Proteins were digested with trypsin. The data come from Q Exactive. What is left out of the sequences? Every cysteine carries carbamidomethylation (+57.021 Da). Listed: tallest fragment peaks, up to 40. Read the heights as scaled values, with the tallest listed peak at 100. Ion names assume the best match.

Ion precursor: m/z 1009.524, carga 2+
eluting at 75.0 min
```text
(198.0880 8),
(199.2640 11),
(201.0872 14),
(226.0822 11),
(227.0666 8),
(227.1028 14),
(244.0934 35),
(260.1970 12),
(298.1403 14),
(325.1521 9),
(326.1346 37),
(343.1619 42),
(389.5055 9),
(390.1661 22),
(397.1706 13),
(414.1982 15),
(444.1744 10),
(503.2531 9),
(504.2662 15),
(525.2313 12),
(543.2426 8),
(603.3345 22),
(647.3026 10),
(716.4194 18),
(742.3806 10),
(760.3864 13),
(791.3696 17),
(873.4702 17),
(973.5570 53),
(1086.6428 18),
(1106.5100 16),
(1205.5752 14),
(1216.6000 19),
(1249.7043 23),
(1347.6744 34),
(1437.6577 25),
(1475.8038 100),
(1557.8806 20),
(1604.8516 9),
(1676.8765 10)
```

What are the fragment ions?
- 1475.8038: y13
- 973.5570: y9
- 343.1619: b3
- 326.1346: b3-NH3
- 244.0934: b2
- 1249.7043: y11
- 390.1661: int PEY
- 603.3345: y5
- 716.4194: y6
- 1086.6428: y10
- 414.1982: b4
- 504.2662: y4
- 227.1028: int EP
- 298.1403: int AEP
- 201.0872: int AE
- 397.1706: b4-NH3
- 260.1970: y2
- 525.2313: b5-H2O
- 226.0822: b2-H2O
- 647.3026: int PEYIGS
- 1604.8516: y14
- 503.2531: int PEYI
- 325.1521: b3-H2O
- 543.2426: b5
- 227.0666: b2-NH3

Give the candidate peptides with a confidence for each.
* QDVAEPEYIGSLIVEDIK, firm

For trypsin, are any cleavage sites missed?
None present.

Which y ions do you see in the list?
y2, y4, y5, y6, y9, y10, y11, y13 and y14.